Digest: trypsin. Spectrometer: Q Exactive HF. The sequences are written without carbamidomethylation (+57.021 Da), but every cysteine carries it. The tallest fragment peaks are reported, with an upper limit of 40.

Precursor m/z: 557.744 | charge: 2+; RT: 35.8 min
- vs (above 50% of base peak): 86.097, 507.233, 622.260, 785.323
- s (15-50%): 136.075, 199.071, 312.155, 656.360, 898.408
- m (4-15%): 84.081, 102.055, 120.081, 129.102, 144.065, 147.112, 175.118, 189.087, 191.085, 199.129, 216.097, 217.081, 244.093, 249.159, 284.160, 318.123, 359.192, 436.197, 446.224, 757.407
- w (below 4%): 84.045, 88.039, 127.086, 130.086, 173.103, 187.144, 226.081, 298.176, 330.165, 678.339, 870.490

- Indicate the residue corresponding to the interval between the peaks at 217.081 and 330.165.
  With a residue mass of 113.084, leucine or isoleucine (L/I) matches the gap of 113.084.

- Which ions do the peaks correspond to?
  86.097 [Imm-L/I], 88.039 [a1], 136.075 [Imm-Y], 175.118 [y1], 189.087 [a2], 199.071 [b2-H2O], 217.081 [b2], 312.155 [b3-H2O], 318.123 [y2-NH3], 330.165 [b3], 436.197 [y3], 507.233 [y4], 622.260 [y5], 785.323 [y6], 898.408 [y7]

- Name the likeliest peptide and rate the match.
  DTLYDATCR, probability 0.99
Likely interfering peptide: NEITPLSPDK (2+), giving 147.112 [y1], 244.093 [b2], 359.192 [y3], 446.224 [y4], 656.360 [y6], 757.407 [y7], 870.490 [y8]